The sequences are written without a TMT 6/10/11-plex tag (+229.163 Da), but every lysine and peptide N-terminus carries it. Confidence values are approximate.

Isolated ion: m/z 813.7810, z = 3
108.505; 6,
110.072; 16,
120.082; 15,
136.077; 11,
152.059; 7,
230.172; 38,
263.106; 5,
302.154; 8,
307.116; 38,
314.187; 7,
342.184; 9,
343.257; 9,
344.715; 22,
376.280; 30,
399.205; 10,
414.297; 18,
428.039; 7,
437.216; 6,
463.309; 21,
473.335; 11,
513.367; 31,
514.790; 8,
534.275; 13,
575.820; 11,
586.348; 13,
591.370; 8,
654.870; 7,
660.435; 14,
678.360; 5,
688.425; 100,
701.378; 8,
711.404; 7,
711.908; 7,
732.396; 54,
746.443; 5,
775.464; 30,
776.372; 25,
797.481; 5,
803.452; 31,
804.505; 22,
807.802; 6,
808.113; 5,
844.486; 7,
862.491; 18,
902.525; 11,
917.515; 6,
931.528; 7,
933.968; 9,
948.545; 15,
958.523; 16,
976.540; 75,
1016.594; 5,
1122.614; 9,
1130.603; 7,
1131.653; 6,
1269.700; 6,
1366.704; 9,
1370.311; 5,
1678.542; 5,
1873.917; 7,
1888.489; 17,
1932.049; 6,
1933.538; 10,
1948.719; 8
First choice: IAVFDSNPPFGYVDPQSK - 0.99
Modified residues: only the fixed ones
Elemental formula: C108[13C]8H173N23[15N]2O32
Precursor mass error: +13.3 ppm
Bonds covered: 14 of 17
Neutral mass: 2438.321 Da
Residues the ladder does not order: P8-F10, G11-Y12
Peak annotations: 120.082 immonium F | 136.077 immonium Y | 230.172 cleaved tag | 263.106 int FD | 302.154 int PFG | 342.184 int PPF | 343.257 b1 | 344.715 y4^2+ | 376.280 y1 | 399.205 int PPFG | 414.297 b2 | 463.309 y2 | 513.367 b3 | 591.370 y3 | 660.435 b4 | 688.425 y4 | 732.396 y11^2+ | 775.464 b5 | 803.452 y5 | 808.113 parent-NH3^3+ | 844.486 b6-H2O | 862.491 b6 | 902.525 y6 | 948.545 a7 | 958.523 b7-H2O | 976.540 b7 | 1122.614 y8

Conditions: A single TMT-labelled proteomics run of an Erwinia sample, apparently testing acquisition settings (Top10 HCD, isolation width 2, stepped collision energy 45, 60 min gradient). Digestion was done with trypsin. Fragmentation | HCD.